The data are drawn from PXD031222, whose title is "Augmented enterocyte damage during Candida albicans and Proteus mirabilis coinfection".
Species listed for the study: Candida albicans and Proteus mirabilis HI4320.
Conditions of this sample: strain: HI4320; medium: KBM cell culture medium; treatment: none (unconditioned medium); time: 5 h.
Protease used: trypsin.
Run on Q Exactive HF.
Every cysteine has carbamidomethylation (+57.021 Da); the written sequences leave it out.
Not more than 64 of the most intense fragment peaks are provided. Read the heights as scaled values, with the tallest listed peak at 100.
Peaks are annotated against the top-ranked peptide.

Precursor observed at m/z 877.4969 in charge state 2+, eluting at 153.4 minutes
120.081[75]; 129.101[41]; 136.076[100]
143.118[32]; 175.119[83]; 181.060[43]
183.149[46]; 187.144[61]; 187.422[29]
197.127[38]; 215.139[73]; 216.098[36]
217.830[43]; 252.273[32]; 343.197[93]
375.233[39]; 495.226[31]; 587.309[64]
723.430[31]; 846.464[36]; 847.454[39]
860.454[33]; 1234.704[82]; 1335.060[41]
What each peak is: 175.119 is y1 | 187.144 is a2 | 197.127 is b2-H2O | 215.139 is b2 | 343.197 is b3 | 375.233 is y3 | 587.309 is y5 | 1234.704 is y11-CH4SO
Ranked matches:
1. TLQIPLQM[+15.9949]ILPDTVR (very likely)
Modified residues: oxidation on M8
Matched intensity: 44%
Cleavages seen: 5 of 14
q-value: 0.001
Precursor neutral mass: 1752.979 Da
Order not fixed by the main ion series: T1-L2, I4-L10, P11-D12, T13-V14